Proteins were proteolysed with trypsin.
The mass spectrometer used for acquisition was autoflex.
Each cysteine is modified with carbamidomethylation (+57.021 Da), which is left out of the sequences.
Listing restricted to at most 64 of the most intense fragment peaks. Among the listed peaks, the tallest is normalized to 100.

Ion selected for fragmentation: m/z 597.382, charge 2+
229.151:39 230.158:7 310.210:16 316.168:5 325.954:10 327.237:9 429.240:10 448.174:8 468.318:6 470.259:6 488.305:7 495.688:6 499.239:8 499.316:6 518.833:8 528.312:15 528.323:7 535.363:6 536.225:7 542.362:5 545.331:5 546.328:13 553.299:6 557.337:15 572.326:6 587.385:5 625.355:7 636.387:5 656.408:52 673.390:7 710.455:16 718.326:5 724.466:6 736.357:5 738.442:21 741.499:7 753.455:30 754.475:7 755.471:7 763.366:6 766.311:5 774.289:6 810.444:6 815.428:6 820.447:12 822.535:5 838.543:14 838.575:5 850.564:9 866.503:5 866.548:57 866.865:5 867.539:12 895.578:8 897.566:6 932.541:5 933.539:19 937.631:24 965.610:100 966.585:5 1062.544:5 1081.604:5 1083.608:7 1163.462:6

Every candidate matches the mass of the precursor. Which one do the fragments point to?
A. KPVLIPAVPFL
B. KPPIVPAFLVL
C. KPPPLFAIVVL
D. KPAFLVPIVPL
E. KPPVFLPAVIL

D; KPAFLVPIVPL.

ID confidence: 99%
Fragment assignments: y2 229.151; y3-H2O 310.210; int PAFL 429.240; int PAFLV 528.312; b5 557.337; b6 656.408; b7 753.455; a8 838.543; b8 866.548; y8 897.566; b9 965.610